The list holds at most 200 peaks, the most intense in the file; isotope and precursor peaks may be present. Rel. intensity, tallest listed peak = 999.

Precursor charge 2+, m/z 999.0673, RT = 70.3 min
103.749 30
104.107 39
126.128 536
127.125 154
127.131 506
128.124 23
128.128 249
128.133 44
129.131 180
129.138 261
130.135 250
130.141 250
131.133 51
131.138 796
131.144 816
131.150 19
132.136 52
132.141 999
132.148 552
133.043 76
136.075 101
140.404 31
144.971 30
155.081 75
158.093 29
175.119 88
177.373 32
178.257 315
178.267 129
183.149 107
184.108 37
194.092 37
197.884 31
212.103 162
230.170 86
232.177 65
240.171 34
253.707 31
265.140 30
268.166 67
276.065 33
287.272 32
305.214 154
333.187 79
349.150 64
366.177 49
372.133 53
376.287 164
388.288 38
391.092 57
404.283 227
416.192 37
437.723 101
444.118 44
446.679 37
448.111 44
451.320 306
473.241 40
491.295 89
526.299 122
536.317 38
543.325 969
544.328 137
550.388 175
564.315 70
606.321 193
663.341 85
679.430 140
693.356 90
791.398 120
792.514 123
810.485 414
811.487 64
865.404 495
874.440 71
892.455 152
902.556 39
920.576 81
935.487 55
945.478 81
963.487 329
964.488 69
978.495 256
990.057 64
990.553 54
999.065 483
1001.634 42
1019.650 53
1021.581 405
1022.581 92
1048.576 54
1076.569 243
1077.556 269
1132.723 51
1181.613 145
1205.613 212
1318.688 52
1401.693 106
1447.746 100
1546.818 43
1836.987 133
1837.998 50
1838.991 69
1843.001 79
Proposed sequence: (tmtpro)-VC(cam)EGDIVQLEVK(tmtpro)
Match confidence: 0.99
Formula: C75[13C]14H151N17[15N]4O27S; Calculated mass: 1996.1160 Da; Explained intensity: 59%; Source protein: Titin (Ttn, A2ASS6); Location: 2373-2384; Organism: Mus musculus
Identified fragments: reporter = 126.128, reporter = 127.125, reporter = 127.131, reporter = 128.124, reporter = 128.128, reporter = 128.133, reporter = 129.131, reporter = 129.138, reporter = 130.135, reporter = 130.141, reporter = 131.133, reporter = 131.138, reporter = 131.144, reporter = 131.150, reporter = 132.136, reporter = 132.141, reporter = 132.148, C(cam) immonium = 133.043, whole tag = 305.214, a1 = 376.287, b1 = 404.283, y1 = 451.320, a2 = 536.317, y2 = 550.388, b2 = 564.315, y3 = 679.430, b3 = 693.356, y4 = 792.514, b5 = 865.404, y5-H2O = 902.556, y5 = 920.576, b6 = 978.495, parent-H2O²⁺ = 990.057, parent-H2O²⁺ isotope = 990.553, parent²⁺ = 999.065, y6-H2O = 1001.634, y6 = 1019.650, b7 = 1077.556, y7 = 1132.723, b8 = 1205.613, b9 = 1318.688, b10 = 1447.746, b11 = 1546.818
Likely also present: (tmtpro)-WDGQTAIC(cam)DDGAGYC(cam)PNPGIPIGTR (3+, m/z 999.14): y1 = 175.119, y3 = 333.187, y5 = 543.325, b2 = 606.321, b3 = 663.341, b4 = 791.398, y8 = 810.485, b5 = 892.455, b6 = 963.487, y10 = 1021.581, b7 = 1076.569, y11 = 1181.613, y13 = 1401.693

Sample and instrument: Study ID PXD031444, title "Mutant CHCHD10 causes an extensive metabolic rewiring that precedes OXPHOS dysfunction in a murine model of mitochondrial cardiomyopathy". Organism: Mus musculus. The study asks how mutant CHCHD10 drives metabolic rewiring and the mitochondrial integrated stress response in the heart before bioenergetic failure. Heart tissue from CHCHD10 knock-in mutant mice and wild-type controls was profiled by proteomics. Recorded for this sample: material: heart. Proteolysis was carried out with trypsin. The spectra come from Orbitrap Fusion Lumos, and fragmentation was by HCD.